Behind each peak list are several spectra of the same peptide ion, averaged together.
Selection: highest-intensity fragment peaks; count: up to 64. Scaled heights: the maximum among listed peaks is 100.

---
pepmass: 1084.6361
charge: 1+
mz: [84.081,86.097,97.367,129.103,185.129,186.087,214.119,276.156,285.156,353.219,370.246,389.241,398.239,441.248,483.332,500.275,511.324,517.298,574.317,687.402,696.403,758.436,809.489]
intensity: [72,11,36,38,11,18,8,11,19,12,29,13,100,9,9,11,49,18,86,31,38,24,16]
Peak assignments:
m/z 84.081: K-NH3 immonium
m/z 86.097: L/I immonium
m/z 129.103: y1-H2O
m/z 185.129: b2
m/z 186.087: internal GQ
m/z 214.119: internal AAA
m/z 276.156: y2
m/z 370.246: a5
m/z 389.241: y3
m/z 398.239: b5
m/z 483.332: a6
m/z 511.324: b6
m/z 517.298: y4
m/z 574.317: y5
m/z 687.402: y6
m/z 696.403: b8
m/z 758.436: y7
m/z 809.489: b9
Putative peptide: ALAAALGQIEK
Est. probability: 99%
Modifications: none; Molecular formula: C48H85N13O15; Share of listed intensity explained: 87%; Bond coverage: 7 of 10; Protein match: Protein RecA (recA, P0A7G6); Species: Escherichia coli; Stretches of unproven order: A1-L2, E10-K11

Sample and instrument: Sample: Escherichia coli. Precursor fragmentation: HCD.